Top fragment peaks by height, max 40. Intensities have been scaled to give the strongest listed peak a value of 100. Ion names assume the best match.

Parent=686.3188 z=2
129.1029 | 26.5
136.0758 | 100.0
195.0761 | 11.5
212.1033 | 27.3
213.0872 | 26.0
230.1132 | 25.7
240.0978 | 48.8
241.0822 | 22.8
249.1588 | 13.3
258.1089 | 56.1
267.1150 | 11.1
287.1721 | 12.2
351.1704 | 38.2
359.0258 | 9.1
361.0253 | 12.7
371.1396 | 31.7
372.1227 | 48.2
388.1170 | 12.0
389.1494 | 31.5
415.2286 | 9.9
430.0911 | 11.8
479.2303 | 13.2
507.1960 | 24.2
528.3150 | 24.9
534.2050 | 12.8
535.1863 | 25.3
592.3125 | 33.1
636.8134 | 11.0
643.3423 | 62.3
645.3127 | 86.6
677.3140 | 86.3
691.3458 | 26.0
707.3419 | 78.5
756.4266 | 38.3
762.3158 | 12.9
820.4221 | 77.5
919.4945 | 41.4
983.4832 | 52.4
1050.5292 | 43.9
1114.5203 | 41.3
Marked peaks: y3 +GM[+15.9949]K at 351.1704; y4 +Q at 479.2303; y5 +L at 592.3125; y6 +D at 707.3419; y7 +I at 820.4221; y8 +Y at 983.4832; y9 +M at 1114.5203; b2 +QE at 258.1089; b3 +M at 389.1494; y1-H2O at 129.1029; y3-CH4SO at 287.1721; y4-CH4SO at 415.2286; y5-CH4SO at 528.3150; y6-CH4SO at 643.3423; y7-CH4SO at 756.4266; y8-CH4SO at 919.4945; y9-CH4SO at 1050.5292; b2-H2O at 240.0978; b2-NH3 at 241.0822; b3-H2O at 371.1396; b3-NH3 at 372.1227; b4-H2O at 534.2050; b4-NH3 at 535.1863; b6-H2O at 762.3158; a2 at 230.1132; parent-H2O(2+) at 677.3140; immonium Y at 136.0758
Interpretation: QEMYIDLQGM[+15.9949]K
Confidence: very strong
Modifications: oxidation on M10; Theoretical neutral mass: 1370.6210 Da; Intensity explained: 79%

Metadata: The analysed material came from Homo sapiens. The digesting enzyme was trypsin. How were the ions fragmented? By HCD.